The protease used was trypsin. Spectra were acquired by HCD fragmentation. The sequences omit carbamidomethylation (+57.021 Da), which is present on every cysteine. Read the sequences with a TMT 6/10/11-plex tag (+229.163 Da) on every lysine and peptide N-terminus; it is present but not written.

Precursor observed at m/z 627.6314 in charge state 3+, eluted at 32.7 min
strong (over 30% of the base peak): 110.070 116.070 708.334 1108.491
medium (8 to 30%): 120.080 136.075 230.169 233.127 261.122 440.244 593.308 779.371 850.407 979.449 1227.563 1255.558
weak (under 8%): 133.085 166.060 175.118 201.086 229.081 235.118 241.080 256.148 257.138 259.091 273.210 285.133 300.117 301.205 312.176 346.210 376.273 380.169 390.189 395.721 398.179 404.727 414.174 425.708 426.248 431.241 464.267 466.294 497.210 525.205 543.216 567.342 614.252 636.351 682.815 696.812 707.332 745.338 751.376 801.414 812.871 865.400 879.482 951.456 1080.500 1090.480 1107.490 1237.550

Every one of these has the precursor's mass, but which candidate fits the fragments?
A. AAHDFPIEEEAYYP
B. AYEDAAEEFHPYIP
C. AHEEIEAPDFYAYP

Choice B, AYEDAAEEFHPYIP.

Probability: 0.99
Fragment matches:
| m/z | ion |
|---|---|
| 110.070 | H immonium |
| 116.070 | y1 |
| 120.080 | F immonium |
| 136.075 | Y immonium |
| 201.086 | int AE |
| 230.169 | whole tag |
| 233.127 | int PY-CO |
| 235.118 | int HP |
| 241.080 | int EE-H2O |
| 257.138 | int FH-CO |
| 259.091 | int EE |
| 261.122 | int PY |
| 273.210 | a1 |
| 285.133 | int FH |
| 301.205 | b1 |
| 398.179 | int HPY |
| 414.174 | int EFH |
| 464.267 | b2 |
| 543.216 | int EEFH |
| 593.308 | b3 |
| 696.812 | b10++ |
| 708.334 | b4 |
| 745.338 | b11++ |
| 751.376 | a5 |
| 779.371 | b5 |
| 850.407 | b6 |
| 951.456 | a7 |
| 979.449 | b7 |
| 1080.500 | a8 |
| 1090.480 | b8-H2O |
| 1108.491 | b8 |
| 1227.563 | a9 |
| 1237.550 | b9-H2O |
| 1255.558 | b9 |